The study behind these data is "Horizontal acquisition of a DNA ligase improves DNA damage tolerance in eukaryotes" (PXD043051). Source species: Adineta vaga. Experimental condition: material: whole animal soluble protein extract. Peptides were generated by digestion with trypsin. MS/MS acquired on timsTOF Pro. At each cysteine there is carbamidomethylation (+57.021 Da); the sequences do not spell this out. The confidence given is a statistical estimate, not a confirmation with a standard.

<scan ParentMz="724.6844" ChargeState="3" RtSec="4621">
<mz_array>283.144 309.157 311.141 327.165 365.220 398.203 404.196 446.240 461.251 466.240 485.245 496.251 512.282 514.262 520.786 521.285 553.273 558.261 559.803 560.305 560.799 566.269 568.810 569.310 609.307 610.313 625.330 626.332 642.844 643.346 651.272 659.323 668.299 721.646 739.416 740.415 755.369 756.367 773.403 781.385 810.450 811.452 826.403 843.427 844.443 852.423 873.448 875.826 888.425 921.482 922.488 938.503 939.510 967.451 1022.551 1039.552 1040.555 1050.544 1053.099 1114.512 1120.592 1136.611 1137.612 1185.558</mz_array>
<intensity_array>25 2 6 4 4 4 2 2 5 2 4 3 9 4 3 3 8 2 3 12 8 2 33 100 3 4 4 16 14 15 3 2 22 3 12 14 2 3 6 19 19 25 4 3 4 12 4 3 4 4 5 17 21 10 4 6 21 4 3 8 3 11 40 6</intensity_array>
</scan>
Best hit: GQTQVLCTVAFDALDSQYR
Assignment confidence: secure
Modifications: only the fixed ones; Formula: C93H146N26O32S; Precursor error: -0.2 ppm; Residues the ladder does not order: G1-V5, L6-T8, Q17-R19
What each peak is: 466.240 (y3 +QYR), 553.273 (y4 +S), 668.299 (y5 +D), 781.385 (y6 +L), 852.423 (y7 +A), 967.451 (y8 +D), 1114.512 (y9 +F), 1185.558 (y10 +A), 514.262 (b5), 888.425 (b8 +LCT), 651.272 (y5-NH3), 496.251 (b5-H2O)